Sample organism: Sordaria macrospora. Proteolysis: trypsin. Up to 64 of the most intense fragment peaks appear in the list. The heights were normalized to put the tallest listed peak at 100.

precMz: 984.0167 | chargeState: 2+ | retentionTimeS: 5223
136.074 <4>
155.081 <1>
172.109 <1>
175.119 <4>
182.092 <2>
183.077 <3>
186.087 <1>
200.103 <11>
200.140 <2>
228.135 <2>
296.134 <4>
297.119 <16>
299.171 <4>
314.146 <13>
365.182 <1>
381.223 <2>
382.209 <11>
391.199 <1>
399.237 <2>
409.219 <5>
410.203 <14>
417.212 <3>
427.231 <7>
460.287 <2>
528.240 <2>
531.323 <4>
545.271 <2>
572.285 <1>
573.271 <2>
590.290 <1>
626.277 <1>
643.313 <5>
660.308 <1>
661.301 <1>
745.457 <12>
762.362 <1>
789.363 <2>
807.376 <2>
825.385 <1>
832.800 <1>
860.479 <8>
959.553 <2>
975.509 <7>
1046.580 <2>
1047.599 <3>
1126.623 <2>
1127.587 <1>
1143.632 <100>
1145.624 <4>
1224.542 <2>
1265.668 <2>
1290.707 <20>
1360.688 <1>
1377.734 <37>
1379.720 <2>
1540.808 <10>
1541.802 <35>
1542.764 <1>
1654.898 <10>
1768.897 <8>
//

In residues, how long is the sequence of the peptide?
Residues: 18.

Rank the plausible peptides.
* QANLYSFPSVDTLATALR | secure, 99%

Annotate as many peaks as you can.
immonium Y 136.074
a2 172.109
y1 175.119
b2-H2O 182.092
b2-NH3 183.077
internal-AN 186.087
b2 200.103
internal-NL-CO 200.140
internal-NL 228.135
b3-H2O 296.134
b3-NH3 297.119
internal-ANL 299.171
b3 314.146
internal-NLY 391.199
a4 399.237
b4-H2O 409.219
b4-NH3 410.203
b4 427.231
y4 460.287
y5 531.323
b5-H2O 572.285
b5-NH3 573.271
b5 590.290
b6-NH3 660.308
y7 745.457
b7-NH3 807.376
y8 860.479
y9 959.553
parent-NH3++ 975.509
y10 1046.580
y11-NH3 1126.623
y11 1143.632
y12 1290.707
y13 1377.734
y14 1540.808

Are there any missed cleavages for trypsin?
None.

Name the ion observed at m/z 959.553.
m/z 959.553 is identified as y9, representing the last 9 residues (VDTLATALR), charge 1+.